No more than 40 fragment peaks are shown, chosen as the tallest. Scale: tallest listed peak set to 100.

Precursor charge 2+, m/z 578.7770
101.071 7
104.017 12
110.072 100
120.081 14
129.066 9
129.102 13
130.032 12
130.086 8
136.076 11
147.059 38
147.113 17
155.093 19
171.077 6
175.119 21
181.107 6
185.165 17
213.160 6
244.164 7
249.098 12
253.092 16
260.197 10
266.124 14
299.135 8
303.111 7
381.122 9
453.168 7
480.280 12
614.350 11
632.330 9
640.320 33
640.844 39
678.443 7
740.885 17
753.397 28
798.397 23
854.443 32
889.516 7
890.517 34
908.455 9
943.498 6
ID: AGC(+71.04)TLC(+57.02)GYLK
Confidence: 90%
Molecular formula: C49H81N13O15S2
Share of listed intensity explained: 24%
Protein match: Sodium/glucose cotransporter 1 (Slc5a1, Q9QXI6)
Protein positions: 312-321
Organism: Mus musculus
Measured neutral mass: 1155.539 Da
Order not shown by the fragments: A1-G2, L5-C6, G7-Y8
Annotation: [(101.071, "a2"), (129.066, "b2"), (129.102, "y1-H2O"), (130.086, "y1-NH3"), (136.076, "Imm-Y"), (147.113, "y1"), (260.197, "y2"), (303.111, "b3"), (381.122, "C(+57.02)GY internal"), (480.280, "y4"), (753.397, "y6"), (854.443, "y7")]

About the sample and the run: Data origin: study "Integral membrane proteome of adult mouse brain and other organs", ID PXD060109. Sample: Mus musculus. The sample: genotype: wild type; material: intestine; extract: integral membrane fraction (carbonate-extracted); time: adult. Enzyme used for proteolysis: trypsin.